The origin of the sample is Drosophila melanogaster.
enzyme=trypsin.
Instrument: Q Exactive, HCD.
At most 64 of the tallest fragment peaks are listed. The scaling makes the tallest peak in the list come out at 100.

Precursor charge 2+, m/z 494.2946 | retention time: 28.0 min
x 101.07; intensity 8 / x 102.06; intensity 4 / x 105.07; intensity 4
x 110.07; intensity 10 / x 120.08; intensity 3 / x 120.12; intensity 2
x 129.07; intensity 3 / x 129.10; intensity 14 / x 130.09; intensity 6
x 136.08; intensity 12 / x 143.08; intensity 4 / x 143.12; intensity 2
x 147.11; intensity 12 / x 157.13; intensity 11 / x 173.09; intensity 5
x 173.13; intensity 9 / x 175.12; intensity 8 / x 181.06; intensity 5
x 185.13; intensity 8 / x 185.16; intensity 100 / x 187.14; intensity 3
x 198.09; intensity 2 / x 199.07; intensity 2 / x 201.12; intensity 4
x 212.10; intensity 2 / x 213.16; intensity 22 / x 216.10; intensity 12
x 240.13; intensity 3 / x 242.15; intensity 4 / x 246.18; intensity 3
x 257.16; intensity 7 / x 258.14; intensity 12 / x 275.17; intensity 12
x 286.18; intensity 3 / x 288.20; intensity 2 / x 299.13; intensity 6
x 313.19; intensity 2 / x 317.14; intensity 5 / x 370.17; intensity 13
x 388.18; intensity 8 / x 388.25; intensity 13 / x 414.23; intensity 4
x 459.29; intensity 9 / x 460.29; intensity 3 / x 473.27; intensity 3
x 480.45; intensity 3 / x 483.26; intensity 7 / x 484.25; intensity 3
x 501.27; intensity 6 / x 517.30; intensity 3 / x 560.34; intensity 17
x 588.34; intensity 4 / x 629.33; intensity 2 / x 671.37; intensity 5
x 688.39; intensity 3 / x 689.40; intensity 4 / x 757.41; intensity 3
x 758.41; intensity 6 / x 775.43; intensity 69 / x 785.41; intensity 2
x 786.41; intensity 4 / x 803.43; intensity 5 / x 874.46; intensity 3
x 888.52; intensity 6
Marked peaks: 147.11 y1 +K, 275.17 y2 +Q, 388.25 y3 +L, 459.29 y4 +A, 560.34 y5 +T, 688.39 y6 +Q, 775.43 y7 +S, 888.52 y8 +I, 213.16 b2 +VI, 129.10 y1-H2O, 130.09 y1-NH3, 257.16 y2-H2O, 258.14 y2-NH3, 671.37 y6-NH3, 757.41 y7-H2O, 758.41 y7-NH3, 185.16 a2, 157.13 internal AL-CO, 173.09 internal TA, 173.13 internal IS-CO, 185.13 internal AL, 198.09 internal SQ-H2O, 201.12 internal IS, 216.10 internal SQ, 242.15 internal LQ, 286.18 internal TAL, 299.13 internal SQT-H2O, 313.19 internal ALQ, 317.14 internal SQT, 388.18 internal SQTA, 414.23 internal QTAL, 101.07 imm. Q
Putative IDs: {"VISQTALQK": "99%"}
Formula: C43H78N12O14; Theoretical neutral mass: 986.5760 Da; Precursor error: -1.4 ppm; Bonds covered: 8 of 8; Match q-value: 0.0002; Protein match: Nucleolar GTP-binding protein 2 (Ns2, Q7JXU4); Residues: 93-101; Taxon: Drosophila melanogaster; Order not shown by the fragments: none